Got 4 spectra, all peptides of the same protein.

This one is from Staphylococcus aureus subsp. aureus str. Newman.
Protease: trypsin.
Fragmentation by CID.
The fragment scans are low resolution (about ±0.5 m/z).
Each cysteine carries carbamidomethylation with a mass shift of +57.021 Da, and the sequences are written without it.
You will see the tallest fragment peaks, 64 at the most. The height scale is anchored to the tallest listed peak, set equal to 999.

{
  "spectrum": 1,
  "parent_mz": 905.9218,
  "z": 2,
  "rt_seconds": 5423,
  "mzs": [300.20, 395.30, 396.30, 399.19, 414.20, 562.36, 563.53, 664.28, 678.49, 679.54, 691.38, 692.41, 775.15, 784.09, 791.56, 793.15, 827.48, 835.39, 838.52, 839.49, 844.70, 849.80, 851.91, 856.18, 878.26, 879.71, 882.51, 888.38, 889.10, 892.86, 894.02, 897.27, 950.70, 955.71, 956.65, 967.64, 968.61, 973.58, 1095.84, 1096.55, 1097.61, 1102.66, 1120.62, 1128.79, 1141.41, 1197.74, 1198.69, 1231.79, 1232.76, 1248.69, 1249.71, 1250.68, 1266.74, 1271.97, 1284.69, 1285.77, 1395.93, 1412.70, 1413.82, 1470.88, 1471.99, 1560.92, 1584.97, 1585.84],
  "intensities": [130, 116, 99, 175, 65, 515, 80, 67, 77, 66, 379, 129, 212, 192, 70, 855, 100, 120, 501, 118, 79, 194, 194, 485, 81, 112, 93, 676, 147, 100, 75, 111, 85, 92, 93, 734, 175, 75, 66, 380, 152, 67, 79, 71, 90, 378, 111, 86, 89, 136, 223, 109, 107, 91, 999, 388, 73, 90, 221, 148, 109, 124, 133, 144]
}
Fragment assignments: y2 300.20, y3 399.19, y4 562.36, y4 isotope 563.53, y5 691.38, y5 isotope 692.41, y13-H2O^2+ 784.09, y13^2+ 793.15, b8-NH3 827.48, y6 838.52, y6 isotope 839.49, b8 844.70, y14^2+ 849.80, parent-H2O^2+ 897.27, b9-H2O 955.71, b9-NH3 956.65, y7 967.64, y7 isotope 968.61, b9 973.58, y8 1096.55, y8 isotope 1097.61, b10-H2O 1102.66, b10 1120.62, y9 1197.74, y9 isotope 1198.69, b11-H2O 1231.79, b11-NH3 1232.76, b11 1249.71, b11 isotope 1250.68, y10-H2O 1266.74, y10 1284.69, y10 isotope 1285.77, b12 1412.70, y11 1413.82, y12 1470.88, y12 isotope 1471.99, y13 1584.97, y13 isotope 1585.84
Possible sequences:
  ILNGESTEEFEYVDR[Label:13C(6)15N(4)] (confidence 0.99)

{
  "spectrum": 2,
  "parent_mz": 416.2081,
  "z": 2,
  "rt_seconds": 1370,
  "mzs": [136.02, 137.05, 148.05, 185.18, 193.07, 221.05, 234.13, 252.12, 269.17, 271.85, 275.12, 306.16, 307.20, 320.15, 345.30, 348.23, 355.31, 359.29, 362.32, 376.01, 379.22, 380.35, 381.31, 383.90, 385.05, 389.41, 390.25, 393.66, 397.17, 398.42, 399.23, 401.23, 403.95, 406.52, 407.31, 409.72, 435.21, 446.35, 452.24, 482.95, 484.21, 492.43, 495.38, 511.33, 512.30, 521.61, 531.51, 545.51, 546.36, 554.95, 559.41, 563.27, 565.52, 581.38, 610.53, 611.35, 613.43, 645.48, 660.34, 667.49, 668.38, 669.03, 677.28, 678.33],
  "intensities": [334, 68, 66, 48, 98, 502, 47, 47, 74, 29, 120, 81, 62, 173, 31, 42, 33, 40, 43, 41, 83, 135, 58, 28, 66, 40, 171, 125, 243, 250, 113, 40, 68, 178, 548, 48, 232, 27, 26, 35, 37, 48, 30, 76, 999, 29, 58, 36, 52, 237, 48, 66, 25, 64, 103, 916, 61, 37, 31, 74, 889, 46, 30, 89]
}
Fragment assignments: a2 193.07, b2 221.05, y2-NH3 252.12, y2 269.17, y5^2+ 306.16, b3 320.15, y3-H2O 379.22, y3 397.17, parent-H2O^2+ 407.31, b4 435.21, y4 512.30, b5 563.27, y5 611.35, b6-NH3 660.34, y6 668.38, b6 677.28
Possible sequences:
  YGVDQNK[Label:13C(6)15N(2)] (confidence 0.99)

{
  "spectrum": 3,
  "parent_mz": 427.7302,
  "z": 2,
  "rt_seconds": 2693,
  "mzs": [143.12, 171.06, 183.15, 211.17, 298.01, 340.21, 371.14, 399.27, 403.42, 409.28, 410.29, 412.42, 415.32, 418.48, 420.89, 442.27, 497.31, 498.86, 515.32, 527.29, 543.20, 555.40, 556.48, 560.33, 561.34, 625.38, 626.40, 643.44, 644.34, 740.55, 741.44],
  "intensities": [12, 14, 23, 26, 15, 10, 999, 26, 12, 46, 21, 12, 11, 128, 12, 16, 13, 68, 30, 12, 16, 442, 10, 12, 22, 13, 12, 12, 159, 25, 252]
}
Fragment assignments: a2 183.15, b2 211.17, y6^2+ 371.14, parent-H2O^2+ 418.48, y4 515.32, y5 644.34, y6 741.44
Possible sequences:
  IPELCSK[Label:13C(6)15N(2)] (confidence 0.95)

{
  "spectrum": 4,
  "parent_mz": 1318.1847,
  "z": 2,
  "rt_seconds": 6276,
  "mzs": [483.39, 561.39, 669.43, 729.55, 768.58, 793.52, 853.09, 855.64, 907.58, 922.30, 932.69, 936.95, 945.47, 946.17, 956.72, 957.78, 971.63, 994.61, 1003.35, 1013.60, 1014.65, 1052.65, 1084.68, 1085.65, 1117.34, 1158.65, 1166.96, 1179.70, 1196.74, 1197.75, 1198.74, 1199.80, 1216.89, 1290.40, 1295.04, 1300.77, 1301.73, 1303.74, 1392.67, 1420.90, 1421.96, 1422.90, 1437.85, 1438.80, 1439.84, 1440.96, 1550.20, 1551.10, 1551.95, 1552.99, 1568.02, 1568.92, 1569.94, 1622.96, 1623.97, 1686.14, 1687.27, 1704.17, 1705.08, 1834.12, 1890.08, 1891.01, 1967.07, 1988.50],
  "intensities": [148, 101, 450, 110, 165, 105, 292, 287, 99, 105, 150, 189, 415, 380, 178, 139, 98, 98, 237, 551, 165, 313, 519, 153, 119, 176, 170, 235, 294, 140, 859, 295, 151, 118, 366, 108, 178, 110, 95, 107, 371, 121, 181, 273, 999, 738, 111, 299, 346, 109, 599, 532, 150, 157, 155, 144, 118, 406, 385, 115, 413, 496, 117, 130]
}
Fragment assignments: y5 483.39, y6 669.43, y7 768.58, y8 855.64, b9 932.69, y18^2+ 945.47, y9 956.72, y9 isotope 957.78, y19^2+ 1003.35, y10 1013.60, y10 isotope 1014.65, y20^2+ 1052.65, y11 1084.68, y11 isotope 1085.65, y21^2+ 1117.34, y22^2+ 1166.96, b11-NH3 1179.70, b11 1196.74, b11 isotope 1197.75, y12 1198.74, y12 isotope 1199.80, b13-NH3 1420.90, b13 1437.85, y14 1439.84, y14 isotope 1440.96, b14 1551.95, b14 isotope 1552.99, y15 1568.02, y15 isotope 1568.92, b15 1622.96, b15 isotope 1623.97, y16 1704.17, y16 isotope 1705.08, y18 1890.08, y18 isotope 1891.01, b19 1967.07
Possible sequences:
  GFVVEVDGEK[Label:13C(6)15N(2)]QQLNAGTSVWAAGVR[Label:13C(6)15N(4)] (confidence 0.99)

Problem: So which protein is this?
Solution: Type II NADH:quinone oxidoreductase (SAV0941, Q99VE0).

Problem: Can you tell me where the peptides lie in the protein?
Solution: IPELCSK (181-187), YGVDQNK (188-194), GFVVEVDGEKQQLNAGTSVWAAGVR (242-266), ILNGESTEEFEYVDR (336-350).

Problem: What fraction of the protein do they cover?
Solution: They account for 54 of the protein's 402 residues (13%).